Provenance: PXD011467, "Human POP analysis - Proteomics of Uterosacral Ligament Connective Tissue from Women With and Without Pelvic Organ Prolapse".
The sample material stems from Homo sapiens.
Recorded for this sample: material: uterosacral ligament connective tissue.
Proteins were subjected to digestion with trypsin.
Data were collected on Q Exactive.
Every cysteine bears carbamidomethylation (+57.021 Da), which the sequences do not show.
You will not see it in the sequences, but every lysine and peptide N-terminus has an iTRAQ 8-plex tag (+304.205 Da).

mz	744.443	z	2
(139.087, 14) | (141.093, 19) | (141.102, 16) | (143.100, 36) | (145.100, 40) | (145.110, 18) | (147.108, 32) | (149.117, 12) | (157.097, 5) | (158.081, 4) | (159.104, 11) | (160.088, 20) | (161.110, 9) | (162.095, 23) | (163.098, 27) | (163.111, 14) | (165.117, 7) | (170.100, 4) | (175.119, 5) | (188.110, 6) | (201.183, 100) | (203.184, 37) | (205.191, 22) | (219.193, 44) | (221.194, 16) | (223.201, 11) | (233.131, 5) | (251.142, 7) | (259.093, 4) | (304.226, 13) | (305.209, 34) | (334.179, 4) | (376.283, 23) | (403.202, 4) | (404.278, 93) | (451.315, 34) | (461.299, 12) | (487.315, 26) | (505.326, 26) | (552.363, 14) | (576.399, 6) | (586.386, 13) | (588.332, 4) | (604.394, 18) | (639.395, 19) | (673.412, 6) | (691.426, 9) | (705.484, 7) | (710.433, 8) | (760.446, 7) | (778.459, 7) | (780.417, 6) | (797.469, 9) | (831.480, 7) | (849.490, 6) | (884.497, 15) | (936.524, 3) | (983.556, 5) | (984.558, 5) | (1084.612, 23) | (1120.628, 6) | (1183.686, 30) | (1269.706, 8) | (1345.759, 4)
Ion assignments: tag ion 305.209 | a1 376.283 | b1 404.278 | y1 451.315 | b2-H2O 487.315 | b2 505.326 | y2 552.363 | a3 576.399 | b3-H2O 586.386 | b3 604.394 | y3 639.395 | b4-H2O 673.412 | b4 691.426 | y4 710.433 | b5-H2O 760.446 | b5 778.459 | y5 797.469 | b6-H2O 831.480 | b6 849.490 | y6 884.497 | b7 936.524 | y7 983.556 | y7 isotope 984.558 | y8 1084.612
Assignment: VTVSSASTK
Conf.: confident
Alternatives: n/a
Molecular formula: C50[13C]14H114N16[15N]2O21
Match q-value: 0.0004
From protein: Immunoglobulin gamma-1 heavy chain (P0DOX5)
Precursor neutral mass: 1486.871 Da
Order not shown by the fragments: none